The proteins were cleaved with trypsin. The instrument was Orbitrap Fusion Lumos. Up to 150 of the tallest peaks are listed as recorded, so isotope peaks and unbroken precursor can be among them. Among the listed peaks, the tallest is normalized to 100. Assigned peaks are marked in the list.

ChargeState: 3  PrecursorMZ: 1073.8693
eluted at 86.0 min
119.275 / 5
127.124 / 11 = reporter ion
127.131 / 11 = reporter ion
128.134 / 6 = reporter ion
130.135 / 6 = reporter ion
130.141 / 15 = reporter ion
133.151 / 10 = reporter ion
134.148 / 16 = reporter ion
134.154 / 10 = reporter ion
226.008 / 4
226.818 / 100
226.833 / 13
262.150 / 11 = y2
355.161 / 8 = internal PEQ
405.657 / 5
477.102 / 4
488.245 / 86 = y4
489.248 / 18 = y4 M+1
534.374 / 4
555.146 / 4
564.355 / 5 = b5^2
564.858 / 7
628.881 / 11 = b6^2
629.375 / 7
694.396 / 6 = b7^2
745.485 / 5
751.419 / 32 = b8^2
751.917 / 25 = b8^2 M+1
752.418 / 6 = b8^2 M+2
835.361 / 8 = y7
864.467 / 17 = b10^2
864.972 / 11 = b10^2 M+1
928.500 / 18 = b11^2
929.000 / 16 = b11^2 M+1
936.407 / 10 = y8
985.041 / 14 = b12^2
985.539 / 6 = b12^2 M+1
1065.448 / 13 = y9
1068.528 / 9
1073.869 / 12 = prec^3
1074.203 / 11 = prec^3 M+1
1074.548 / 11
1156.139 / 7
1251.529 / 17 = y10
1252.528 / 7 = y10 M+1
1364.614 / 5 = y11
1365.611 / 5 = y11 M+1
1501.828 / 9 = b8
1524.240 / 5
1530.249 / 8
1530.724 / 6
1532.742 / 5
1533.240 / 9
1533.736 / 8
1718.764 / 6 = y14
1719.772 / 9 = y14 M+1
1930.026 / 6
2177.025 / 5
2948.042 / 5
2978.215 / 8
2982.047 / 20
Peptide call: [TMTpro]-YK[TMTpro]GLGEMNPEQLWETTMDPESR [0.99]
Mods: a TMTpro tag on the N-terminus and a TMTpro tag on K2
Formula: C128[13C]14H221N31[15N]4O45S2
Calculated monoisotopic mass: 3218.5873 Da
Share of listed intensity explained: 64%
Bond coverage: 12 of 21
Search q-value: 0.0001